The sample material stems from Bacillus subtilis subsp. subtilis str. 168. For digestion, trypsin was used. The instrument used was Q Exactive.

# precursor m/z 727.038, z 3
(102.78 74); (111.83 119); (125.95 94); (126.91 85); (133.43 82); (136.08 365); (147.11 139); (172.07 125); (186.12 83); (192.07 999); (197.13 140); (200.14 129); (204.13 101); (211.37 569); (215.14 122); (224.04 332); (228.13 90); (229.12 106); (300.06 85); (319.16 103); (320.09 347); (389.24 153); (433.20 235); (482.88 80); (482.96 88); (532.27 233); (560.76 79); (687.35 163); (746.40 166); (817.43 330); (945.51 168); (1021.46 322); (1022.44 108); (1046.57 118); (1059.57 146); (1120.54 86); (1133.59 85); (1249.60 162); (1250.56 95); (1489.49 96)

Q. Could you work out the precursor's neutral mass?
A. That works out to 2178.092 Da: (m/z − 1.00728) × 3.

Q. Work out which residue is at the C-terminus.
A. Lysine, written K.

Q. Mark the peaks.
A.
147.11 y1
204.13 y2
319.16 y3
433.20 y4
532.27 y5
746.40 y7
817.43 y8
1059.57 y10
687.35 b6
1021.46 b9
1120.54 b10
1249.60 b11
186.12 y2-H2O
136.08 immonium Y

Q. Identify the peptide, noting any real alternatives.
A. VRTDSQYGNVEIATLVNDGK
Reliability: 99%

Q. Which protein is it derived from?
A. Peptidoglycan-N-acetylmuramic acid deacetylase PdaC (pdaC, O34798), residues 39 to 58.

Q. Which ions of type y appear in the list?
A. y1, y2, y3, y4, y5, y7, y8 and y10.

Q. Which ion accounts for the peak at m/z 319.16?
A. The m/z 319.16 peak is y3, meaning the last 3 residues (DGK), charge 1+.